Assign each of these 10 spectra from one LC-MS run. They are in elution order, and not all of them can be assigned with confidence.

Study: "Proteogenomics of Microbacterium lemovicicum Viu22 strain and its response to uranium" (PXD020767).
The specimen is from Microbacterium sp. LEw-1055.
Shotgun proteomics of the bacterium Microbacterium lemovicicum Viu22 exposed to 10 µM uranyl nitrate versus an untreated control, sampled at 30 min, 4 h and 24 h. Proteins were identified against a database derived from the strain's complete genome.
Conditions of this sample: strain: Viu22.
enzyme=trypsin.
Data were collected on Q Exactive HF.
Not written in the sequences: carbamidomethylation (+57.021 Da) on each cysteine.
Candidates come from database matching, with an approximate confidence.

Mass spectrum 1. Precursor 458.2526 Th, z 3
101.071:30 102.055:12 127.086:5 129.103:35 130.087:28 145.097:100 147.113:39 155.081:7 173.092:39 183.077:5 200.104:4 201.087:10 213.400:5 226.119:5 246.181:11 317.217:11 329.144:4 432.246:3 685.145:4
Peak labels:
145.097 a2
147.113 y1
173.092 b2
129.103 y1-H2O
101.071 immonium Q
130.087 y1-NH3
102.055 immonium E
317.217 y3
246.181 y2
201.087 int. AE
155.081 b2-H2O
183.077 int. AE-H2O
329.144 int. EAQ
200.104 int. AQ
432.246 y4
Interpretation: TAEAQNKVVDAVK
Estimated probability: 90%
Also possible: nothing close
Order not shown by the fragments: T1-A2, E3-V9

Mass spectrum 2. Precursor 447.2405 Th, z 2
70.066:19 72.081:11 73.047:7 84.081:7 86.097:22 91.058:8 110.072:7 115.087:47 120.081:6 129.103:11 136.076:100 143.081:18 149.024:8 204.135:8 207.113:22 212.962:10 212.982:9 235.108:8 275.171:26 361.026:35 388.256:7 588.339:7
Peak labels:
136.076 immonium Y
115.087 a2
275.171 y3
86.097 immonium L/I
207.113 int. AY-CO
143.081 b2
129.103 y1-H2O
235.108 int. AY
204.135 y2
388.256 y4
588.339 y6
84.081 immonium K-NH3
Interpretation: AAYAEIAGK
Estimated probability: 75%
Also possible: AAYAELAGK, probability 20%
I/L variants: identical fragment masses.

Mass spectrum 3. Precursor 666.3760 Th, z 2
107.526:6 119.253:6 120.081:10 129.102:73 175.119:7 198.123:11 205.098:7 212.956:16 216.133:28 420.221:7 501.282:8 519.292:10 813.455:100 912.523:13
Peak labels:
813.455 y8
216.133 int. SK
912.523 y9
198.123 int. SK-H2O
519.292 b5
120.081 immonium F
501.282 b5-H2O
175.119 y1
420.221 b4
205.098 b2
Interpretation: FGSKVPGVGTQVR
Estimated probability: 90%
Also possible: nothing close
Order not shown by the fragments: F1-G2, S3-K4, P6-V12

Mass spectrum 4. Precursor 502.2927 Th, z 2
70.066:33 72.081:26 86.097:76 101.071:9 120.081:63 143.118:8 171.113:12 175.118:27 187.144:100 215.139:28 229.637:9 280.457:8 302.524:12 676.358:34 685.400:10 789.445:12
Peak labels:
187.144 a2
86.097 immonium L/I
676.358 y6
215.139 b2
175.118 y1
72.081 immonium V
789.445 y7
Interpretation: TLISVDVTR
Estimated probability: 90%
Also possible: nothing close
Order not shown by the fragments: T1-L2, S4-T8

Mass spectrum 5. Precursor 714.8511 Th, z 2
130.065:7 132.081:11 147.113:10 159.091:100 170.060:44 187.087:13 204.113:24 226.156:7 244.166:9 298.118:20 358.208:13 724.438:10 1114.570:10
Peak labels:
159.091 immonium W
298.118 b2-NH3
358.208 y3
724.438 y7
147.113 y1
1114.570 y11
244.166 y2
226.156 y2-H2O
Interpretation: WQSGDMPVGINPK
Estimated probability: 90%
Also possible: nothing close
Order not shown by the fragments: W1-Q2, S3-M6, P7-I10

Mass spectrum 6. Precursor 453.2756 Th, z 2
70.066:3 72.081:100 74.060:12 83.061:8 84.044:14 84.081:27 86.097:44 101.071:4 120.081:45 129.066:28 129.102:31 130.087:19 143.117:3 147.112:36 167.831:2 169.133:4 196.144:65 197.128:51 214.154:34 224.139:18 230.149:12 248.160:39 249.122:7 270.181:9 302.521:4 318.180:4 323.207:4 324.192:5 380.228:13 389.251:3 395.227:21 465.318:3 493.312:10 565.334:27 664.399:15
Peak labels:
72.081 immonium V
120.081 immonium F
86.097 immonium L/I
248.160 y2
147.112 y1
214.154 a2
129.102 y1-H2O
84.081 immonium K-NH3
565.334 y5
395.227 y3
130.087 y1-NH3
224.139 b2-H2O
664.399 y6
84.044 immonium Q-NH3
380.228 b4-H2O
230.149 y2-H2O
74.060 immonium T
493.312 b5-H2O
270.181 int. IVG
249.122 int. FT
324.192 b3-NH3
318.180 int. GLF
101.071 a1
323.207 b3-H2O
389.251 y7++
Interpretation: QIVGLFTK
Estimated probability: 99%
Also possible: nothing close
Order not shown by the fragments: G4-L5

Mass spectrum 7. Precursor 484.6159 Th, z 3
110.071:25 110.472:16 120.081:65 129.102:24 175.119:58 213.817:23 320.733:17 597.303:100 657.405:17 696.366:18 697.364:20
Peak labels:
597.303 b5
175.119 y1
696.366 b6
657.405 y5
Interpretation: LDRPDVVQLLQR
Estimated probability: 90%
Also possible: nothing close
Order not shown by the fragments: L1-D5, Q8-Q11

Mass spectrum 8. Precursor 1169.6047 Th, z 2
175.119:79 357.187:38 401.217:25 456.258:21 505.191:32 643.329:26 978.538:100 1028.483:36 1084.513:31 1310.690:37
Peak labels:
175.119 y1
357.187 b3
1310.690 y11
1028.483 b9
643.329 y5
456.258 b4
Interpretation: RAEVPVTCDVQLVVEYYAAR
Estimated probability: 90%
Also possible: nothing close
Order not shown by the fragments: R1-E3, P5-D9, V10-E15, Y16-A19

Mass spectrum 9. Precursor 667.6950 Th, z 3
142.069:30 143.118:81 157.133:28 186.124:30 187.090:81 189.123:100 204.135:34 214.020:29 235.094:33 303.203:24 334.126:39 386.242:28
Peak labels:
189.123 y2
386.242 b4
Interpretation: VGKTPSETADLMREIIAGL
Estimated probability: 60%
Also possible: nothing close

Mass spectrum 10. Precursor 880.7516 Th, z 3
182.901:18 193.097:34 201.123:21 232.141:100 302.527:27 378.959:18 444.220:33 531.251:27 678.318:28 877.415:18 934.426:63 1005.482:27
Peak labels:
232.141 y2
934.426 y9
444.220 y4
678.318 y6
531.251 y5
1005.482 y10
201.123 b2
877.415 y8
Interpretation: SLETGETFADELTGIAAGAQFSPDGR
Estimated probability: 90%
Also possible: nothing close
Order not shown by the fragments: S1-L2, E3-A16, A19-Q20, P23-D24, G25-R26